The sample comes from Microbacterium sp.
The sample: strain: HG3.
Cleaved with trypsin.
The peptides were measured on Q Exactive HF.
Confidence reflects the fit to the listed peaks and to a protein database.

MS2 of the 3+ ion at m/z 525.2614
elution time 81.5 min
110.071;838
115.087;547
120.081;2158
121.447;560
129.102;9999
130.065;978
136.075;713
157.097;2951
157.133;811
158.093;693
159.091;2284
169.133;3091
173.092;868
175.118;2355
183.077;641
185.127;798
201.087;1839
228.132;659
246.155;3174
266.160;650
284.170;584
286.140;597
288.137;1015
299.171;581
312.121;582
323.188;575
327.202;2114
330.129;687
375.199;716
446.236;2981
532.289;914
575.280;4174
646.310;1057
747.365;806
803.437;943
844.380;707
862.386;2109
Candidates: {"GVEEALLDTAEAEAR": 0.99}
Mods: none
Chemical formula: C65H108N18O27
Monoisotopic mass: 1572.7631 Da
Error: -0.5 ppm
Share of listed intensity explained: 69%
Bonds covered: 10 of 14
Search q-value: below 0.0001
Neutral mass: 1572.762 Da
Order not shown by the fragments: G1-V2, E4-L7
Marked peaks: 129.102 [a2], 157.097 [b2], 157.133 [internal AL-CO], 158.093 [y1-NH3], 173.092 [internal TA], 175.118 [y1], 183.077 [internal EA-H2O], 185.127 [internal AL], 201.087 [internal EA], 246.155 [y2], 286.140 [b3], 288.137 [y5++], 312.121 [internal EEA-H2O], 330.129 [internal EEA], 375.199 [y3], 446.236 [y4], 575.280 [y5], 646.310 [y6], 747.365 [y7], 844.380 [y8-H2O], 862.386 [y8]